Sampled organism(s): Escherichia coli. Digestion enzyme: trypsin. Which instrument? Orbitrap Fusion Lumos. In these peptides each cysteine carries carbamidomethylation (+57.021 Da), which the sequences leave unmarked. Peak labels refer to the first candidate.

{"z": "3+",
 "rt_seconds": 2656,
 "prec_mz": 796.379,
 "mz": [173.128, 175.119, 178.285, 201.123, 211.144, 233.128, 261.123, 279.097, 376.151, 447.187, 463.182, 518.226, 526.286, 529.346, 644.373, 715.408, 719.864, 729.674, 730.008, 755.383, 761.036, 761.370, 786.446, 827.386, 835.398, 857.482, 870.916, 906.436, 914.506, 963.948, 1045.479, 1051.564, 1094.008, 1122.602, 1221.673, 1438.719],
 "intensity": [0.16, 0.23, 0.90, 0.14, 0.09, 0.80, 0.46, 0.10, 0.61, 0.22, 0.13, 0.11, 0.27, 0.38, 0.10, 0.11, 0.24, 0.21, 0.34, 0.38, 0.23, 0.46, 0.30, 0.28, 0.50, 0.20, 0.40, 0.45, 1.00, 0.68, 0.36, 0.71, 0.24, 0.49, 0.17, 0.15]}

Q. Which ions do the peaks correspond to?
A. 175.119 (y1 +R); 529.346 (y5); 644.373 (y6 +D); 715.408 (y7 +A); 786.446 (y8 +A); 857.482 (y9 +A); 914.506 (y10 +G); 1051.564 (y11 +H); 526.286 (y11 2+); 1122.602 (y12 +A); 1221.673 (y13 +V); 1438.719 (y15 +GC); 719.864 (y15 2+); 755.383 (y16 2+ +A); 835.398 (y17 2+ +C); 870.916 (y18 2+ +A); 906.436 (y19 2+ +A); 963.948 (y20 2+ +D); 1045.479 (y21 2+ +Y); 1094.008 (y22 2+ +P); 729.674 (y22 3+); 201.123 (b2 +LS); 173.128 (a2); 233.128 (PY-CO internal); 261.123 (PY internal); 279.097 (YD internal); 376.151 (PYD internal); 447.187 (PYDA internal); 463.182 (SPYD internal); 518.226 (PYDAA internal); 730.008 (y22 3+ 13C)

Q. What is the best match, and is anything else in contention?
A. LSPYDAACAGCVAHGAAADVLAAR, high, 99%